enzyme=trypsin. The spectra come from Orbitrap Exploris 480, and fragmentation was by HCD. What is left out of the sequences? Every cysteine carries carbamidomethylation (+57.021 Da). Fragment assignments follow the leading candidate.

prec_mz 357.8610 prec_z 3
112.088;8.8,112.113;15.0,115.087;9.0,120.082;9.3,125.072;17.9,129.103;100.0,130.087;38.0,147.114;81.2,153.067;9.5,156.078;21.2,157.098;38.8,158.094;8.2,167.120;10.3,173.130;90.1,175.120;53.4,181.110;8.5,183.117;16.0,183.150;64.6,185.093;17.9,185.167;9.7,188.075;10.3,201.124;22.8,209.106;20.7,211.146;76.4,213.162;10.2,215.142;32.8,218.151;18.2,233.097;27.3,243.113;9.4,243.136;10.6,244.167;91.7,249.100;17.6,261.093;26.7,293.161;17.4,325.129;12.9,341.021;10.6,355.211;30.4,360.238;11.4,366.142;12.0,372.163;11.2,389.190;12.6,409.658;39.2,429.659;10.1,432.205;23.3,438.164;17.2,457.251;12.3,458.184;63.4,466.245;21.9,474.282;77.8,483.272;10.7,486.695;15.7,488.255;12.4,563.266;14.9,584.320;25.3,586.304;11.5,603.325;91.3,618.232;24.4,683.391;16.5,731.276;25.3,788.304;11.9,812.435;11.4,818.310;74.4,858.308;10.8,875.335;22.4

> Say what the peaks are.
147.114  y1 +K
218.151  y2 +A
355.211  y3 +H
483.272  y4 +Q
584.320  y5 +T
683.391  y6 +V
812.435  y7 +E
389.190  b3 +KME
488.255  b4 +V
129.103  y1-18
130.087  y1-17
201.124  y2-17
466.245  y4-17
372.163  b3-17

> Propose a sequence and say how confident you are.
KMEVTQHAK
P(correct): 99%
Competing matches: nothing close

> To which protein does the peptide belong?
Ribosomal protein L37A (RpL37A, Q5UAP9), residues 28 to 36.

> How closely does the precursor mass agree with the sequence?
Referenced to the computed m/z of 357.8587, the error is +6.4 ppm.

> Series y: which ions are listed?
y1, y2, y3, y4, y5, y6 and y7.

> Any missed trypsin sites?
Cleavage did not occur after K1; the total is 1.